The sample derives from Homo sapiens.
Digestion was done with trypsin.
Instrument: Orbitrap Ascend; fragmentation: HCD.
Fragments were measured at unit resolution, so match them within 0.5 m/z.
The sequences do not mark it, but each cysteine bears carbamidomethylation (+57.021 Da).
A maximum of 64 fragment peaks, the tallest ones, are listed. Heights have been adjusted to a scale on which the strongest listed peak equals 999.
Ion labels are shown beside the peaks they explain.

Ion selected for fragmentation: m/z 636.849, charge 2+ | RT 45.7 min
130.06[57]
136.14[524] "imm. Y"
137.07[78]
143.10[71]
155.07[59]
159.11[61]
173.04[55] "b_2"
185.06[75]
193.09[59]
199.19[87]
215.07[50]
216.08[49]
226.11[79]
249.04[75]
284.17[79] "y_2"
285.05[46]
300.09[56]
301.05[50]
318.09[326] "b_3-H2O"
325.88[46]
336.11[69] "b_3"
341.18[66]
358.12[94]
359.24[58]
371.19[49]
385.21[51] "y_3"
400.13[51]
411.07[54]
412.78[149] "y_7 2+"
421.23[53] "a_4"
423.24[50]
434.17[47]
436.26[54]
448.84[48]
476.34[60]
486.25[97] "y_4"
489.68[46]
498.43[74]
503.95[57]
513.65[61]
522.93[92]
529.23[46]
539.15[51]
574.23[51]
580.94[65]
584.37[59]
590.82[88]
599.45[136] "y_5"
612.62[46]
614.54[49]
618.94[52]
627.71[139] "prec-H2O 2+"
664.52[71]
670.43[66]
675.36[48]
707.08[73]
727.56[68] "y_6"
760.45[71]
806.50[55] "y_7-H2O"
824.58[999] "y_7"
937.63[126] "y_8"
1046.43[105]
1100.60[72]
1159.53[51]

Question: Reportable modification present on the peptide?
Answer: Yes, as follows: a heavy SILAC label on K11.

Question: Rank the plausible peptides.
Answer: {"ATYLPQLTTEK[Label:13C(6)15N(2)]": 0.99}

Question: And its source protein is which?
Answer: Short/branched chain specific acyl-CoA dehydrogenase, mitochondrial (ACADSB, P45954), residues 160 to 170.

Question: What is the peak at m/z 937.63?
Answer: Peak m/z 937.63 -> y_8: the last 8 residues (LPQLTTEK), charge 1+.

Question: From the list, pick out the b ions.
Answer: b2 and b3.

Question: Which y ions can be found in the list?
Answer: y2, y3, y4, y5, y6, y7 and y8.